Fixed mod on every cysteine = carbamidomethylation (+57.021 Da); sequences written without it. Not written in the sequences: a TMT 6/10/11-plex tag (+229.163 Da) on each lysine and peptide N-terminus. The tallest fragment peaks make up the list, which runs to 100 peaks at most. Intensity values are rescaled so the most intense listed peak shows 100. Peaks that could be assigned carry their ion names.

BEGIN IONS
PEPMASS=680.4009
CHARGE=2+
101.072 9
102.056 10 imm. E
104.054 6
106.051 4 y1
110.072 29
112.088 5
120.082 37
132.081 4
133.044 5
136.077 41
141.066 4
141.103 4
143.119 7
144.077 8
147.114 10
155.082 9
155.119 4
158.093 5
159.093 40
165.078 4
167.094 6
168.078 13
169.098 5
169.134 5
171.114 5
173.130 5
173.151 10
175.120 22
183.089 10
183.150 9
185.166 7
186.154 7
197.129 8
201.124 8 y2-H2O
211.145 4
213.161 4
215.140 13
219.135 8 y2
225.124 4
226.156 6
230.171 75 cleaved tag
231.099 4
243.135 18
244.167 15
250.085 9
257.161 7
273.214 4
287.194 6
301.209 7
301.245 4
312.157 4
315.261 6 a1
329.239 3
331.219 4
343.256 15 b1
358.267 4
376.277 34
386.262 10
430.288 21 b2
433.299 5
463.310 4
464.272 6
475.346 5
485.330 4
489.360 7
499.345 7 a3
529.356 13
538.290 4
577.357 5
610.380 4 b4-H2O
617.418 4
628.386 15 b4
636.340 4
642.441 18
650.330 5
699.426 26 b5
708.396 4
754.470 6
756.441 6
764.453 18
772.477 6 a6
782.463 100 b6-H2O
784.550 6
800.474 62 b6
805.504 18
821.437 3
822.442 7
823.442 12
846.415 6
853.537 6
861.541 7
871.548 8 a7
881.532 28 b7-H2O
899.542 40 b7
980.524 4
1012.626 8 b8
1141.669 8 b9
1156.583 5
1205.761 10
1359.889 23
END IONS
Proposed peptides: {"LSPTATVIELS": "confident, 99%"}
Modified residues: only the fixed ones | Formula: C58[13C]4H107N12[15N]O20 | Mass error: +0.9 ppm | Backbone bonds with an ion: 9 of 10 | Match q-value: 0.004 | From protein: Nitrous-oxide reductase (nosZ, Q59105) | Protein positions: 358-368 | Observed mass: 1358.787 Da | Specificity: one end was not made by the enzyme | Order not fixed by the main ion series: P3-T4

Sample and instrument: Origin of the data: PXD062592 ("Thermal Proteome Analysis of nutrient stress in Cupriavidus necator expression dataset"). The origin of the sample is Cupriavidus necator H16. The sample: strain: H16; material: cells. The enzyme used for digestion was trypsin. MS/MS acquired on Q Exactive. These are deconvoluted peaks, so an ion of higher charge, the precursor included, can appear at its 1+ m/z.